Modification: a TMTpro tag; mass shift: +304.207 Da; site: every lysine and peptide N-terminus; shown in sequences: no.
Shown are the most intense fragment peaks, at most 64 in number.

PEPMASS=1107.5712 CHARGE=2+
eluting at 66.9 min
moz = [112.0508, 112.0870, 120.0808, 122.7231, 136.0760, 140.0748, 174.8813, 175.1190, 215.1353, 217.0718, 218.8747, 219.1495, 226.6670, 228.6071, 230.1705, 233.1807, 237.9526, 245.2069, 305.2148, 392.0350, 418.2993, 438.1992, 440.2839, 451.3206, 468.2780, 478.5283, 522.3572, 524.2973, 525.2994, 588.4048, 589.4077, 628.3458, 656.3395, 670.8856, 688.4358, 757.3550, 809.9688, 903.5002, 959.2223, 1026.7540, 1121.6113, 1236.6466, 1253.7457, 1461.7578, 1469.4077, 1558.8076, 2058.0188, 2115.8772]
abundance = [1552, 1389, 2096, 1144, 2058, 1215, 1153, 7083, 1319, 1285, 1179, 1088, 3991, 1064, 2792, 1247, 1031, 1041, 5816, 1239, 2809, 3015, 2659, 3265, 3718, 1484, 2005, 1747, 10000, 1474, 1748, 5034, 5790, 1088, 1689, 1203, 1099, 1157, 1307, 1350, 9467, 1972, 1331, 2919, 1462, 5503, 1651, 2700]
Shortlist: {"YGMPPQDAFTTQWLVR": "99%"}
PTMs: only the fixed ones
Formula: C96[13C]7H153N23[15N]2O27S
Theoretical neutral mass: 2213.1264 Da
Mass error: +0.7 ppm
Intensity explained: 57%
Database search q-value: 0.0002
Source protein: Chromodomain-helicase-DNA-binding protein 4 (CHD4, Q14839)
Protein positions: 1431-1446
Neutral mass: 2213.128 Da
Order taken from the database: P5-Q6, A8-F9, T10-V15
Fragment matches:
mz,ion
112.09,imm R-NH3
120.08,imm F
136.08,imm Y
175.12,y1
305.21,intact tag
438.20,int(PPQD)
440.28,a1
468.28,b1
525.30,b2
628.35,a3
656.34,b3
903.50,y7
1121.61,y9
1236.65,y10
1461.76,y12
1558.81,y13

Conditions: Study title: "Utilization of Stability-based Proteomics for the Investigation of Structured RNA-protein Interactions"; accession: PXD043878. The analysed material came from Homo sapiens. The sample: strain: LNCaP; material: nuclear lysate. Digestion: trypsin. Acquisition: HCD on Orbitrap Exploris 480.